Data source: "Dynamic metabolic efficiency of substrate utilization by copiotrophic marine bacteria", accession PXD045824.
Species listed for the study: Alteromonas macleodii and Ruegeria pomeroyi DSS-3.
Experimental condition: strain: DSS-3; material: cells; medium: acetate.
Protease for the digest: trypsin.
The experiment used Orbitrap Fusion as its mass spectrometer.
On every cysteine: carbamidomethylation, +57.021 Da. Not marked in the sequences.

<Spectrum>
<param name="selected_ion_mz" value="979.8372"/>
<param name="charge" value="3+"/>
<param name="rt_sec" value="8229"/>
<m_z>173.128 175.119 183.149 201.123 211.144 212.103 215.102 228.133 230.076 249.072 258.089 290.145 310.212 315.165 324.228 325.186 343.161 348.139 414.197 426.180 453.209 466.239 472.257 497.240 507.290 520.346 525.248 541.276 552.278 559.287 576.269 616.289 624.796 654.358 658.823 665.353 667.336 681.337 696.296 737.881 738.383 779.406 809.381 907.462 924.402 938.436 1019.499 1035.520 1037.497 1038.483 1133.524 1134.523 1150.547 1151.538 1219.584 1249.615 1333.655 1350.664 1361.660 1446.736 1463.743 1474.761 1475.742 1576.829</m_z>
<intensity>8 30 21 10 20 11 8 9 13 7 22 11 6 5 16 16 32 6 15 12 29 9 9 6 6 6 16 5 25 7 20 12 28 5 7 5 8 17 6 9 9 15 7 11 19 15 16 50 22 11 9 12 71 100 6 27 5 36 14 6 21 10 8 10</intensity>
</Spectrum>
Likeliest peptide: GSAHLDDLDLNPLLITVDGAQNIVYDR (near certain, 99%)
Mods: none
Molecular formula: C128H205N35O44
Mass error: +0.6 ppm
Cleavages seen: 20 of 26
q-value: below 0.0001
Residues the ladder does not order: G1-L5, G19-A20
Fragment ions: TV-CO internal 173.13 | y1 175.12 | PL-CO internal 183.15 | TV internal 201.12 | PL internal 211.14 | NP internal 212.10 | VD internal 215.10 | LN internal 228.13 | y2 290.15 | PLL internal 324.23 | LNP internal 325.19 | y3 453.21 | b5 466.24 | y4 552.28 | b11 2+ 576.27 | b12-NH3 2+ 616.29 | b12 2+ 624.80 | y5 665.35 | b13 2+ 681.34 | b7 696.30 | b14 2+ 737.88 | b14 2+ isotope 738.38 | y6 779.41 | b8 809.38 | y7 907.46 | b9 924.40 | y9 1035.52 | b10 1037.50 | b11-H2O 1133.52 | b11-H2O isotope 1134.52 | y10 1150.55 | b11 1151.54 | y11 1249.62 | y12-NH3 1333.66 | y12 1350.66 | b13 1361.66 | y13-NH3 1446.74 | y13 1463.74 | b14 1474.76 | y14 1576.83
Probable second peptide in the scan: NDLAPCPAVPNLFSIVDD/2 at m/z 978.97, with b2 230.08 | y2 249.07 | b3 343.16 | y3 348.14 | b4 414.20 | b9 938.44 | y9 1019.50